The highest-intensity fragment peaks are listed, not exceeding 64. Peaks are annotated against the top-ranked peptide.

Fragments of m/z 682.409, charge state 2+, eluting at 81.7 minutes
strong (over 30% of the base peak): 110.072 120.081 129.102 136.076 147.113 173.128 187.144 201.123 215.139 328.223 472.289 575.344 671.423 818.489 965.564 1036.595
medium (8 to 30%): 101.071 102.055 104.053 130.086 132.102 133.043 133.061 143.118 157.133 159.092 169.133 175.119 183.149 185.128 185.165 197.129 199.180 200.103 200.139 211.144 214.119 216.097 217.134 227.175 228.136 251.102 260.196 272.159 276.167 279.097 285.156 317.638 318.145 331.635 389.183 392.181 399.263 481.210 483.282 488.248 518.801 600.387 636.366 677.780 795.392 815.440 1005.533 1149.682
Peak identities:
- immonium F, 120.081
- y1, 175.119
- a2, 187.144
- b2-H2O, 197.129
- b2, 215.139
- b3, 328.223
- b4, 399.263
- y4, 472.289
- y8^2, 483.282
- y9^2, 518.801
- y10^2, 575.344
- y5, 600.387
- y6, 671.423
- y7, 818.489
- y8, 965.564
- y9, 1036.595
- y10, 1149.682
Proposed peptide: TLLAFFAKPSLR, near certain
Modifications: none; Elemental formula: C66H106N16O15; Theoretical neutral mass: 1362.8024 Da; Bond coverage: 8 of 11; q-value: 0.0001; Taxon: Giardia intestinalis; Observed mass: 1362.803 Da; Order taken from the database: T1-L2, P9-L11

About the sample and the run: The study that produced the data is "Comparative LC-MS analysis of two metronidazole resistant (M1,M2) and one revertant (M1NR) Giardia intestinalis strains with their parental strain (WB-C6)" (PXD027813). The biological source of the sample is Giardia lamblia ATCC 50803. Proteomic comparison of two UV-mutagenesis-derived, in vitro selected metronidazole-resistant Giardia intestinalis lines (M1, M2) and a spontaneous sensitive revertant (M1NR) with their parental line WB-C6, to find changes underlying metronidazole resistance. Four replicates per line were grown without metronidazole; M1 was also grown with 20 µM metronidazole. Enzyme used for proteolysis: trypsin. Instrument and fragmentation method: Q Exactive Plus, HCD.